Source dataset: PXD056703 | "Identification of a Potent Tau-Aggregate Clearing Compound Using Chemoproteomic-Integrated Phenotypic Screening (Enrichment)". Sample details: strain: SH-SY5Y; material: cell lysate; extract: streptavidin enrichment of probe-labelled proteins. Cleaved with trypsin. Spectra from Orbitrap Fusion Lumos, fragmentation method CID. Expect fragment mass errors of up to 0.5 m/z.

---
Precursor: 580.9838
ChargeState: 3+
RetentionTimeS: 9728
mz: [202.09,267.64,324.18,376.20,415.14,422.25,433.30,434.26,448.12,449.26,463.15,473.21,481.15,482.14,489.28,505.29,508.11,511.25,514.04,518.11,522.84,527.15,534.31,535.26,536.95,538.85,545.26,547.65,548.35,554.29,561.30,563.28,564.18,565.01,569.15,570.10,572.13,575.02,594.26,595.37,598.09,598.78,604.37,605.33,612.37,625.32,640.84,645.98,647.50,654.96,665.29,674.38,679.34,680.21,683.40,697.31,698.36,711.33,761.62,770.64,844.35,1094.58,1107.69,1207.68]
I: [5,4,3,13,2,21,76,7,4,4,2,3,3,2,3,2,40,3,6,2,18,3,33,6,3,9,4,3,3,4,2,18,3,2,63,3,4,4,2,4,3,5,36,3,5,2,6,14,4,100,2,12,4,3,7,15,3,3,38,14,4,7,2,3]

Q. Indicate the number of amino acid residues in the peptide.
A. The peptide is 14 residues long.

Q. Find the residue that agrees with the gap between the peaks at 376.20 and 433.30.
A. Spacing 57.10 -> glycine (G), residue mass 57.02.

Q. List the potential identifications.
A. NSPVEAVFSYLTGK[TMT6plex]
Estimated probability: 99%

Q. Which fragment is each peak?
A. y1 376.20, y2 433.30, y3 534.31, y3^2 267.64, y4 647.50, y4^2 324.18, y6^2 449.26, y7^2 522.84, y12^2 770.64, b2 202.09, b7 697.31, b8 844.35, b10 1094.58, b11 1207.68, b11^2 604.37, b12^2 654.96, b13^2 683.40, y8-H2O^2 563.28, y12-H2O^2 761.62, b7-H2O 679.34, b10-H2O^2 538.85, b12-H2O^2 645.98, b13-H2O^2 674.38, y2+i 434.26, y3+i 535.26, b7+i 698.36